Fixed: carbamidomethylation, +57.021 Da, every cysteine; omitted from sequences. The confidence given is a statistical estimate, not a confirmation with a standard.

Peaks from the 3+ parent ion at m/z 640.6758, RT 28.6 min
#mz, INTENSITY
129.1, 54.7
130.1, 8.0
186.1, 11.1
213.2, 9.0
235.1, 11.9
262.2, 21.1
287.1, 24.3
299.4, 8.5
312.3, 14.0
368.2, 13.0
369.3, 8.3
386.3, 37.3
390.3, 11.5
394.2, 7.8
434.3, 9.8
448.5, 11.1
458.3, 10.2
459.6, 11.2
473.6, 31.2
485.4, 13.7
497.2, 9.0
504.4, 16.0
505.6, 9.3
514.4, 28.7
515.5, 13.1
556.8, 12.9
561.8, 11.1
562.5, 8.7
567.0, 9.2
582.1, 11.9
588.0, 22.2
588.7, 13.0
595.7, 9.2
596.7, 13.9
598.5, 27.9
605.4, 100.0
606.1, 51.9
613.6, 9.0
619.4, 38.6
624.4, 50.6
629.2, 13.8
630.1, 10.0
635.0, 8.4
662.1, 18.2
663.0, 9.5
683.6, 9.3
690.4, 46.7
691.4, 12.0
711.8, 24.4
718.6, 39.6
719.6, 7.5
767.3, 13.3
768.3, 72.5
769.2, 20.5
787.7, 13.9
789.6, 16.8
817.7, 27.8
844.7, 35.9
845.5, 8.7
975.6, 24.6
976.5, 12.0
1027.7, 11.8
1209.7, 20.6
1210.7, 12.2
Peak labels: 262.2 [y2]; 386.3 [b4]; 394.2 [y7^2]; 473.6 [b9^2]; 485.4 [b5]; 556.8 [y10^2]; 598.5 [b6]; 605.4 [y11^2]; 635.0 [precursor-18^3]; 662.1 [y12^2]; 683.6 [a7]; 718.6 [y13^2]; 768.3 [y14^2]; 817.7 [y15^2]; 844.7 [y8]; 845.5 [y8 isotope]; 975.6 [y9]; 976.5 [y9 isotope]; 1209.7 [y11]; 1210.7 [y11 isotope]
Possible peptides:
1) TGKVVLLPHMGSATHESR [0.99]
Mods: none
Elemental formula: C82H138N26O25S
Calculated mass: 1919.0047 Da
Error: +0.4 ppm
Matched intensity: 42%
Bond coverage: 10 of 17
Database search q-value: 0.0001
Organism: Methylorubrum extorquens
Precursor neutral mass: 1919.006 Da
Residues the ladder does not order: T1-K3, S12-E16, S17-R18

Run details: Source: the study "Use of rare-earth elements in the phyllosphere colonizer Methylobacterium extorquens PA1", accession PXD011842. The sample was sourced from Methylorubrum extorquens PA1. Sample conditions: strain: PA1; material: bacterial cells. The digestion used trypsin. Which instrument and fragmentation? Orbitrap Fusion and HCD. Fragment m/z values are accurate only to about 0.5.